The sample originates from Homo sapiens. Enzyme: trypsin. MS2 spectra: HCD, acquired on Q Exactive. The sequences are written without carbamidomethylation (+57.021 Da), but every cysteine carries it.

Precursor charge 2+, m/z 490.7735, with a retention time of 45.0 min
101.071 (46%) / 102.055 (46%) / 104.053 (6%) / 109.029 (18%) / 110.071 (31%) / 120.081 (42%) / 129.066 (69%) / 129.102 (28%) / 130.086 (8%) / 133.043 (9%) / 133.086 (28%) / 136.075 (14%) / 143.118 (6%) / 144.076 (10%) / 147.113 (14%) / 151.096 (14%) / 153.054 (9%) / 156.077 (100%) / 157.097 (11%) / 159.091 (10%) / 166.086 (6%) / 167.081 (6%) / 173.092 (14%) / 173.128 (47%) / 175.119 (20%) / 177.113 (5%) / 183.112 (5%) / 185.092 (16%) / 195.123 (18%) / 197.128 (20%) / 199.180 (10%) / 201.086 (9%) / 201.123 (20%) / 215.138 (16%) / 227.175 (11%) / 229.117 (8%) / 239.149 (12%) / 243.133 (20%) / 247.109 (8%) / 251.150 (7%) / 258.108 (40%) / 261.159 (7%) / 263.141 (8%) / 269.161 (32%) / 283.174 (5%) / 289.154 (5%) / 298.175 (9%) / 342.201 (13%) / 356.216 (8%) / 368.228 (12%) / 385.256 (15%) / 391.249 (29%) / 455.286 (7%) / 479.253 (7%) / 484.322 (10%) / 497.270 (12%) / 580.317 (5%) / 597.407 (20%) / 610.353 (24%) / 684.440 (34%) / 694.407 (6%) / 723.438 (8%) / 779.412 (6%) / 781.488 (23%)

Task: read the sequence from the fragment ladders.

The precursor sits at m/z 490.7735 with charge 2+, so the neutral mass is 979.532 Da.

y ladder as read from the C-terminus, with water plus a proton (19.018) as the base:
y1 156.077: +137.059 = H
y2 269.161: +113.084 = L/I
y3 368.228: +99.067 = V
y4 497.270: +129.042 = E
y5 610.353: +113.083 = L/I
y6 723.438: +113.085 = L/I
From the last y ion to the intact peptide (MH+): 257.10 = a gap that may be A + W, or C(+57.02) + P, or E + Q (this step gives no order)

The b series goes from the N-terminus, and its starting value is a proton (1.007):
b ion 129.066: +128.059 = a gap that may be Q, or A + G (this step gives no order)
b ion 258.108: +129.042 = E

These singly charged ions give only part of the sequence: <gap 128.059>ELLEVLH. Read L as L or I.

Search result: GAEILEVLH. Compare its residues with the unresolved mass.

GA accounts for the 128.059 gap (calc. 128.059).
The whole peptide comes to 979.534 Da, against 979.532 measured.

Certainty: firm
Fragment assignments: 101.071 is a2, 102.055 is imm E, 110.071 is imm H, 129.066 is b2, 156.077 is y1, 251.150 is y2-H2O, 258.108 is b3, 269.161 is y2, 342.201 is int(LEV), 356.216 is int(EIL), 368.228 is y3, 455.286 is int(ILEV), 497.270 is y4, 610.353 is y5, 723.438 is y6